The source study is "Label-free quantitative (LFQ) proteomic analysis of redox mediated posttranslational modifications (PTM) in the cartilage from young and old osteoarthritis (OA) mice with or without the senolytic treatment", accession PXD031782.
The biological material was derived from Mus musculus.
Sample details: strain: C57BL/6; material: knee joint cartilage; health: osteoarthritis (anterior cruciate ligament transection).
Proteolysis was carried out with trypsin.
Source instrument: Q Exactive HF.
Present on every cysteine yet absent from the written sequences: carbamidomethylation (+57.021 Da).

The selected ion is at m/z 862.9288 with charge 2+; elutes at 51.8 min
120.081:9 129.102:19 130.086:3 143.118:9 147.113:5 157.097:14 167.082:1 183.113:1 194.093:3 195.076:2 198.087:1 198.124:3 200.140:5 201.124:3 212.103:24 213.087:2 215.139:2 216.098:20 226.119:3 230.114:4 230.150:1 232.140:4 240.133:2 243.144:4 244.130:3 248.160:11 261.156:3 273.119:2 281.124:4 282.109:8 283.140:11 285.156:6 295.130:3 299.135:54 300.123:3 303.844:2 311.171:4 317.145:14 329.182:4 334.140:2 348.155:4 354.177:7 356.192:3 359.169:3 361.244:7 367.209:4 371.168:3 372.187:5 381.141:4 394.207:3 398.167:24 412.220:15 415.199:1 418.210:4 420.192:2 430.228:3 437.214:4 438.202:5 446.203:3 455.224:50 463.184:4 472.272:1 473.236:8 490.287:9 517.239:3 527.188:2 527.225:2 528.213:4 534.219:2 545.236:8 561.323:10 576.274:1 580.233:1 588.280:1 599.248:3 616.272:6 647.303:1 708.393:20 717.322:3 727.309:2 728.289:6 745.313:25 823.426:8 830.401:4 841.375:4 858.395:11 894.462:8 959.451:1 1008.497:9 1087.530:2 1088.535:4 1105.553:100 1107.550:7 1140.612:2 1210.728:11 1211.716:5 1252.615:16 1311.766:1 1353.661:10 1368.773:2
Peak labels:
- y10+, 1105.553
- int(SQT-H2O), 299.135
- b4-H2O+, 455.224
- int(PNAD), 398.167
- int(PN), 212.103
- int(SQ), 216.098
- y6+, 708.393
- a1+, 129.102
- y11+, 1252.615
- y7++, 412.220
- b1+, 157.097
- int(SQT), 317.145
- y2+, 248.160
- int(PNA), 283.140
- y12+, 1353.661
- y5+, 561.323
- immonium F, 120.081
- y4+, 490.287
- y9+, 1008.497
- int(PNADF), 545.236
- b4+, 473.236
- y8+, 894.462
- y7+, 823.426
- y3+, 361.244
- b3-H2O+, 354.177
- int(PNADFA), 616.272
- b3+, 372.187
- y1+, 147.113
- y10-NH3+, 1088.535
- int(QT), 230.114
- int(DFAE), 463.184
- int(FAE), 348.155
- y1-NH3+, 130.086
- b2-H2O+, 226.119
- b2+, 244.130
- int(FPN), 359.169
- int(ADF), 334.140
- y10-H2O+, 1087.530
- int(IT), 215.139
- int(SQ-H2O), 198.087
- y4-H2O+, 472.272
- y2-H2O+, 230.150
Proposed sequence: (carb)-LSQTFPNADFAEITK
Match confidence: 90%
Modified residues: carbamylation on the N-terminus
Calculated mass: 1723.8417 Da
Share of listed intensity explained: 71%
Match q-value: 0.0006
From protein: Albumin (Alb, P07724)
Location: 243-257
Organism: Mus musculus
Stretches of unproven order: none